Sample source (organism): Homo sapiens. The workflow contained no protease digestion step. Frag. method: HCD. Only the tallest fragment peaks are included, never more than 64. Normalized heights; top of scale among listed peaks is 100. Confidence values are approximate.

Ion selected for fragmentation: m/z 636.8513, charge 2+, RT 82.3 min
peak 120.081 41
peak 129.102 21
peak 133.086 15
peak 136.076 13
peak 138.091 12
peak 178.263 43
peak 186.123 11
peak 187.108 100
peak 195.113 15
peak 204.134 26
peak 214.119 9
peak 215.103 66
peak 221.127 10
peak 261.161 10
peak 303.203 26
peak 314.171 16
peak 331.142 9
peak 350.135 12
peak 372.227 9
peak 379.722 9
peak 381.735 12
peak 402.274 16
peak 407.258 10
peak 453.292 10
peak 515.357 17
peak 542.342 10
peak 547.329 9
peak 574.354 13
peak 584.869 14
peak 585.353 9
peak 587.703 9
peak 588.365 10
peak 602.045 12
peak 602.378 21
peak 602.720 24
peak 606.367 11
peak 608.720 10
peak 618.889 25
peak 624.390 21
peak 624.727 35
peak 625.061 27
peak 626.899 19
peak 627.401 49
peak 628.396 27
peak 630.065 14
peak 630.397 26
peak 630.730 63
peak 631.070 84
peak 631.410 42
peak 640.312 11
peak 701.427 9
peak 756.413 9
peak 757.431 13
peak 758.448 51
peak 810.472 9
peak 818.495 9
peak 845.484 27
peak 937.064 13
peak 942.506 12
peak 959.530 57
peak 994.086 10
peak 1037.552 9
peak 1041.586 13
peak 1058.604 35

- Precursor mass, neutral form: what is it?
  1271.688 Da, from (m/z − 1.00728) × 2.

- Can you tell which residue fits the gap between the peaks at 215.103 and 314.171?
  Gap: 99.068 | Match: valine (V) | Residue mass: 99.068

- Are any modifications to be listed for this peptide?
  Negative.

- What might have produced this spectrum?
  DVVNSGWLVVGK
Probability: 99%

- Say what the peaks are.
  {"204.134": "y2", "303.203": "y3", "402.274": "y4", "515.357": "y5", "701.427": "y6", "758.448": "y7", "845.484": "y8", "959.530": "y9", "1058.604": "y10", "215.103": "b2", "314.171": "b3", "129.102": "y1-H2O", "186.123": "y2-H2O", "942.506": "y9-NH3", "1041.586": "y10-NH3", "187.108": "a2", "331.142": "internal-SGW"}

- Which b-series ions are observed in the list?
  b2 and b3.